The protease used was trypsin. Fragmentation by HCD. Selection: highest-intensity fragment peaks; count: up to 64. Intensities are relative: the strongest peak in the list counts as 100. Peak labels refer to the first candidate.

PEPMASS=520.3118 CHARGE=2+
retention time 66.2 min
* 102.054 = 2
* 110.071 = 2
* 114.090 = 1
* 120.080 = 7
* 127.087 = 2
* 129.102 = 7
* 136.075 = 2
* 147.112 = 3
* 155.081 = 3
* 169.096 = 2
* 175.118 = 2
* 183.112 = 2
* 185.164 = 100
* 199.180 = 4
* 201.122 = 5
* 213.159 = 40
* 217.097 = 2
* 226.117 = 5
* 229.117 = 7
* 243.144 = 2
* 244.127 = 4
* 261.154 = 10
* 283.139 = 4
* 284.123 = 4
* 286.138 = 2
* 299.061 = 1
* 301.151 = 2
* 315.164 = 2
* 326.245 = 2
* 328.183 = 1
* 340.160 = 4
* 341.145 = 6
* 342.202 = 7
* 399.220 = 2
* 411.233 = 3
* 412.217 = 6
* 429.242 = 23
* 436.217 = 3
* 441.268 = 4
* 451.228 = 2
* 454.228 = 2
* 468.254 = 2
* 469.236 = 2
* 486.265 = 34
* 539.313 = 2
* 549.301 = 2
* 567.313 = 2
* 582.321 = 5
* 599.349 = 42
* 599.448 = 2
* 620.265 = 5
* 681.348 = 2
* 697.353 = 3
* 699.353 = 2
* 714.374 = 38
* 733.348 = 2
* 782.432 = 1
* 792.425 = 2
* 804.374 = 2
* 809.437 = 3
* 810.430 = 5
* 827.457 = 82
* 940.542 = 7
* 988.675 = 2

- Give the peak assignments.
  127.09 [int. GP-CO], 129.10 [y1-H2O], 147.11 [y1], 155.08 [int. GP], 169.10 [int. PA], 185.16 [a2], 201.12 [int. LD-CO], 213.16 [b2], 226.12 [int. GPA], 229.12 [int. LD], 243.14 [y2-H2O], 244.13 [y2-NH3], 261.15 [y2], 283.14 [int. PAN], 286.14 [int. DLG], 315.16 [y3-NH3], 326.25 [b3], 340.16 [int. GPAN], 342.20 [int. ILD], 399.22 [int. LDLG], 411.23 [y4-H2O], 412.22 [y4-NH3], 429.24 [y4], 441.27 [b4], 469.24 [y5-NH3], 486.27 [y5], 582.32 [y6-NH3], 599.35 [y6], 697.35 [y7-NH3], 714.37 [y7], 810.43 [y8-NH3], 827.46 [y8], 940.54 [y9]

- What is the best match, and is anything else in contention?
  VILDLGPANK 99%

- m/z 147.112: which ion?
  The signal at m/z 147.112 corresponds to y1, namely the last residue (K), charge 1+.